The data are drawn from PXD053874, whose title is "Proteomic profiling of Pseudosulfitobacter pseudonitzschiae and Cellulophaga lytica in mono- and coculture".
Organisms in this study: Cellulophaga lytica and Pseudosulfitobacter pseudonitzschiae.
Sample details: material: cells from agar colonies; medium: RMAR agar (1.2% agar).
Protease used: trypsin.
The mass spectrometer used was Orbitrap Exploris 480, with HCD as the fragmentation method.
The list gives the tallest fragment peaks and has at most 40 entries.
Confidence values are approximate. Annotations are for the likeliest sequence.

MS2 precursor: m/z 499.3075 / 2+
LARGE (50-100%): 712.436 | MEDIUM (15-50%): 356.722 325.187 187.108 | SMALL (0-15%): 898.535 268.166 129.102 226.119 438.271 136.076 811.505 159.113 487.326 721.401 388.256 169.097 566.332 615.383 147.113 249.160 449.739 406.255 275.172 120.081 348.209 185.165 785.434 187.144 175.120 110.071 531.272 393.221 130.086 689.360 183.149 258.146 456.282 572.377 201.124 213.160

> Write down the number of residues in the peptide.
Residues: 9.

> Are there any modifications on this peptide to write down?
No, nothing to report.

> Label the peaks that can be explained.
147.113 = y1 +K | 275.172 = y2 +Q | 388.256 = y3 +I | 487.326 = y4 +V | 615.383 = y5 +Q | 712.436 = y6 +P | 356.722 = y6++ | 811.505 = y7 +V | 406.255 = y7++ | 898.535 = y8 +S | 187.108 = b2 +VS | 129.102 = y1-H2O | 130.086 = y1-NH3 | 258.146 = y2-NH3 | 348.209 = y6-NH3++ | 169.097 = b2-H2O | 268.166 = b3-H2O | 159.113 = a2 | 185.165 = internal-VI-CO | 213.160 = internal-VI | 226.119 = internal-PQ | 325.187 = internal-VPQ | 438.271 = internal-PQVI | 566.332 = internal-PQVIQ

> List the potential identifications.
VSVPQVIQK
Assignment confidence: almost certain

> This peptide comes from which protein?
PASTA domain containing protein (Celly_0564, F0RAK6, Cellulophaga lytica), residues 127 to 135.